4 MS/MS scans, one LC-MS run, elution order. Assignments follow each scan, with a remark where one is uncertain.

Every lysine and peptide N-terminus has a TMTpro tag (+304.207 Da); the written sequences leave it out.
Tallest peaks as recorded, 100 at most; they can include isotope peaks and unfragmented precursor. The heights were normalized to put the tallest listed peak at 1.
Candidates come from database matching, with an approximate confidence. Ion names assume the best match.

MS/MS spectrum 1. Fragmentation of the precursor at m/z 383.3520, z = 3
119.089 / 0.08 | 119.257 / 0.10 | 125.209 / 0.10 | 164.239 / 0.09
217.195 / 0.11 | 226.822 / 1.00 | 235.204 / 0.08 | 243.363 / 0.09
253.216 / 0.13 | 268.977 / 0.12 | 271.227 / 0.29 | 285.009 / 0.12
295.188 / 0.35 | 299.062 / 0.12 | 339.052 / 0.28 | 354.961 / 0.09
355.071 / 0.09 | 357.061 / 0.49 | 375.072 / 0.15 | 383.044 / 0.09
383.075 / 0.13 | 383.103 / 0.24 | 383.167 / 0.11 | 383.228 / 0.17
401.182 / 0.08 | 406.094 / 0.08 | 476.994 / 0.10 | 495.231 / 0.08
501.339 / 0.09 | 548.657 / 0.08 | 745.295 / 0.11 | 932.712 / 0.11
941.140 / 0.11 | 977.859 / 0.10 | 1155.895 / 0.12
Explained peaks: none
Shortlist: unknown

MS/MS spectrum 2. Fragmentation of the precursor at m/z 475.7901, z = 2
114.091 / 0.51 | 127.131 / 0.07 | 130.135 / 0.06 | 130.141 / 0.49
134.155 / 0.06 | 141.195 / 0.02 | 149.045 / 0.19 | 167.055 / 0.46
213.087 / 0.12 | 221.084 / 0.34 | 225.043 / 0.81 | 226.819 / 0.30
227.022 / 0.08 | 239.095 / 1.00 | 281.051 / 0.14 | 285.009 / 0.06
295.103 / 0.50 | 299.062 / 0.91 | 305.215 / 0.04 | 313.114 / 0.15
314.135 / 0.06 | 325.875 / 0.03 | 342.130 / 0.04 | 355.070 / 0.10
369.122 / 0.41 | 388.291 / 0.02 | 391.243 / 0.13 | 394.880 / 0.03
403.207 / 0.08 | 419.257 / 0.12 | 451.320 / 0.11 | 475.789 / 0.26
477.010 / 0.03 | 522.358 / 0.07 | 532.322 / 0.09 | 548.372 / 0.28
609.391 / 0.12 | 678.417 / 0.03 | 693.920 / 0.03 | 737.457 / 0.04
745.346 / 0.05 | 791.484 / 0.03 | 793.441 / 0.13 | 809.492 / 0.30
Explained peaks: none
Shortlist: unknown

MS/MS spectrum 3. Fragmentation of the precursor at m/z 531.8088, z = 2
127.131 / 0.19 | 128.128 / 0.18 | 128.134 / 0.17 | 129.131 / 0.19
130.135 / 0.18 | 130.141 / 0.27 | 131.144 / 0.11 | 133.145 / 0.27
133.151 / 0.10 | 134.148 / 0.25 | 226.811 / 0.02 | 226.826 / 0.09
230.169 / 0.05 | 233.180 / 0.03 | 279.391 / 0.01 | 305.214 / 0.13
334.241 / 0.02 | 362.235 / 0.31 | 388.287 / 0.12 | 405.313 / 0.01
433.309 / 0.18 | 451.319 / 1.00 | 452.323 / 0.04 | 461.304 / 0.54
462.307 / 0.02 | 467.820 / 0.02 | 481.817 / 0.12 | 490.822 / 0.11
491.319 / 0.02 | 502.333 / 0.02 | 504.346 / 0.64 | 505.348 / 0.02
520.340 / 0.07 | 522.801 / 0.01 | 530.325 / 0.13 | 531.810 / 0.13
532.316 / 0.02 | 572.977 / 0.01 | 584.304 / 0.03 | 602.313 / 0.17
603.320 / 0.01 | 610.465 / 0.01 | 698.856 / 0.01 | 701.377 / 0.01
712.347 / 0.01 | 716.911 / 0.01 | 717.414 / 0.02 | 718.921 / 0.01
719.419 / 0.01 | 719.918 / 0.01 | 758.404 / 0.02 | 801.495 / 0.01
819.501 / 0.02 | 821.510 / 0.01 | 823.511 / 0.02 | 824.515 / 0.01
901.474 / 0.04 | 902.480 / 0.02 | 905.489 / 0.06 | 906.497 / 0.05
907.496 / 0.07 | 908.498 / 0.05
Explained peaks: none
Shortlist: unknown

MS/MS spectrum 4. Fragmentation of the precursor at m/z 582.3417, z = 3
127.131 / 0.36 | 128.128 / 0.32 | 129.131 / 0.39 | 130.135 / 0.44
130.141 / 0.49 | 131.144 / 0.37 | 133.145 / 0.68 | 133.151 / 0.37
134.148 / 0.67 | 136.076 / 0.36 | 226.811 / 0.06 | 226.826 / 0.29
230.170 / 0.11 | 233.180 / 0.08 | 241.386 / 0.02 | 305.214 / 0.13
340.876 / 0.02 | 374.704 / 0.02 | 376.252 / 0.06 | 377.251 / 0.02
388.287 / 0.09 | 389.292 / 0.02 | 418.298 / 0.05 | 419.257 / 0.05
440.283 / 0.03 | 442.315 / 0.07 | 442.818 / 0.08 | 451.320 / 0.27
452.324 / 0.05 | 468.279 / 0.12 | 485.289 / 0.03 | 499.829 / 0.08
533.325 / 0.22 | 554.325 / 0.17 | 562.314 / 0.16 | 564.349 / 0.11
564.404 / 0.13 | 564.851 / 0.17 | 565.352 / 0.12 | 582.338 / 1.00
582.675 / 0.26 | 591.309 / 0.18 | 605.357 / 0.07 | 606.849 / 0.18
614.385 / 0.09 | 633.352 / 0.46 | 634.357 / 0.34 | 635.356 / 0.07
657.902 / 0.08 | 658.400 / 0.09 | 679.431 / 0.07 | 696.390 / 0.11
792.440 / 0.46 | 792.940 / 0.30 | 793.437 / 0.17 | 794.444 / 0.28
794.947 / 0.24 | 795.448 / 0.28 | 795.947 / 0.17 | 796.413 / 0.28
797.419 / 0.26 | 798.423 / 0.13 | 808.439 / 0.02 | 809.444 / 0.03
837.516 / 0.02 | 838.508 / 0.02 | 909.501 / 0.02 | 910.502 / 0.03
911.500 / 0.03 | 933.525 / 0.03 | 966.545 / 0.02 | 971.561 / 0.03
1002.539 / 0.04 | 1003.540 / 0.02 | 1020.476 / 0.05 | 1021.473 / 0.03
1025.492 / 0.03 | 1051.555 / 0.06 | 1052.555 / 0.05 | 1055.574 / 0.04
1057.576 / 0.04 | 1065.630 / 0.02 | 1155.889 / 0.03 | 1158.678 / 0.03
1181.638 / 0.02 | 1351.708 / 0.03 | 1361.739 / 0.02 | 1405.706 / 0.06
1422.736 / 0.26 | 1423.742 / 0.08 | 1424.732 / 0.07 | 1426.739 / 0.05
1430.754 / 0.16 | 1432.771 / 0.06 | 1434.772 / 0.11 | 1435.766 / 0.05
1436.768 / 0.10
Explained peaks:
parent^3	582.338
reporter ion	133.145
reporter ion	134.148
reporter ion	130.141
reporter ion	130.135
reporter ion	129.131
reporter ion	131.144
reporter ion	133.151
imm. Y	136.076
reporter ion	127.131
reporter ion	128.128
y1	451.320
parent^3 iso1	582.675
b2	533.325
b7^2	591.309
y7^2	606.849
whole tag	305.214
y2	564.404
b3	696.390
y3	679.431
b1	418.298
y1 iso1	452.324
y5-NH3	933.525
Shortlist:
* LDYVRDDIK 0.98
Molecular formula: C66[13C]14H131N15[15N]4O23
Theoretical neutral mass: 1744.0016 Da
Order taken from the database: V4-D6
Likely also present: AEGAYLTSVEDKK, charge 4, m/z 581.59; its peaks: b3 562.314, b4 633.352, b5 796.413, b6 909.501

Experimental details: Organism(s): Bdellovibrio bacteriovorus HD100. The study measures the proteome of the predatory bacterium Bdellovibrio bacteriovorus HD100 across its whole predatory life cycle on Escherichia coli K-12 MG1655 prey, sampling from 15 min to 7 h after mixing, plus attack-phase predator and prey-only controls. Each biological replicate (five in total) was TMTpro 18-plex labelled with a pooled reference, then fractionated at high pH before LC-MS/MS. Recorded for this sample: strain: HD100 and K-12 MG1655; material: cell pellet; genotype: wild type; medium: Ca/HEPES buffer. Digested with trypsin. Spectra were acquired on Orbitrap Fusion Lumos.